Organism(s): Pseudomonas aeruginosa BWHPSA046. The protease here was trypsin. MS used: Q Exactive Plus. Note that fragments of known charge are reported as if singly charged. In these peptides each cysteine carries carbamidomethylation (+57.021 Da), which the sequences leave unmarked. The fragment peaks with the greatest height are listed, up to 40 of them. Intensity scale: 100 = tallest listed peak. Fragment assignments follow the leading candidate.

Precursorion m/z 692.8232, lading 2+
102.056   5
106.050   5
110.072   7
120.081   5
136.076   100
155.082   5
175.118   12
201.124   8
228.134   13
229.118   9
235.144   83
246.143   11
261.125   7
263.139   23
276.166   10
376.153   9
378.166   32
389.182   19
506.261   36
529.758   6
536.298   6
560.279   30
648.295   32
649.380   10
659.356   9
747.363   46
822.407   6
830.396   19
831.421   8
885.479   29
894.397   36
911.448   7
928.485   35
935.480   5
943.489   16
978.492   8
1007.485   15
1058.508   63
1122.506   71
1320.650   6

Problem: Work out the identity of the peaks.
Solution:
- y1, 175.118
- y2, 276.166
- y5, 648.295
- y6, 747.363
- y7, 894.397
- y8, 1007.485
- y9, 1122.506
- b2, 263.139
- b3, 378.166
- y7-CH4SO, 830.396
- y8-CH4SO, 943.489
- y9-CH4SO, 1058.508
- a2, 235.144
- internal DL-CO, 201.124
- internal DL, 229.118
- internal LM(ox), 261.125
- internal DLM(ox), 376.153
- E immonium, 102.056
- Y immonium, 136.076

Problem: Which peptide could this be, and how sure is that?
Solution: YVDLM(ox)VNEETR
Confidence in the match: very strong